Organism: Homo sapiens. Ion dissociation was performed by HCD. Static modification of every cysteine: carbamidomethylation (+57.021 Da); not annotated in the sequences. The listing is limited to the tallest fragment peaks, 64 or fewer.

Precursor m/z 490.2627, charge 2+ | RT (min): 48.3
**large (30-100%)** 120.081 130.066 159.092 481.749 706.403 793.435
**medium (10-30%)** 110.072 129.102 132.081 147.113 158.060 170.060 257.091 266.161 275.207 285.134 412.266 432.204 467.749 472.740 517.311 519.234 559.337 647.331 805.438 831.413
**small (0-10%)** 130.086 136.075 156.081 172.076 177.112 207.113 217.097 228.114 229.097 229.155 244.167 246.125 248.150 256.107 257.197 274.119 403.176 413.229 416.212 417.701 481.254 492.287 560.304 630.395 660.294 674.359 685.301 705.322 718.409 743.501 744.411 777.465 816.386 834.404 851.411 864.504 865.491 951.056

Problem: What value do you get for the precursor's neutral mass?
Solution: That works out to 978.511 Da: (m/z − 1.00728) × 2.

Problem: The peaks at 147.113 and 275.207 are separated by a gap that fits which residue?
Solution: Taking the difference yields 128.094, in agreement with lysine (K), residue mass 128.095.

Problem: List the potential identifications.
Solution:
- WSFFHKK, probability 99%

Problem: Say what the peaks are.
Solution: 110.072 is imm H, 120.081 is imm F, 129.102 is y1-H2O, 130.086 is y1-NH3, 147.113 is y1, 159.092 is imm W, 246.125 is a2, 256.107 is b2-H2O, 257.197 is y2-H2O, 266.161 is internal HK, 274.119 is b2, 275.207 is y2, 285.134 is internal FH, 403.176 is b3-H2O, 412.266 is y3, 413.229 is internal FHK, 432.204 is internal FFH, 481.254 is p-H2O^2, 481.749 is p-NH3^2, 519.234 is internal SFFH, 559.337 is y4, 706.403 is y5, 793.435 is y6, 816.386 is b6-NH3

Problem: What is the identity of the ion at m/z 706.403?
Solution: The ion observed at m/z 706.403 is y5. It represents the last 5 residues (FFHKK), charge 1+.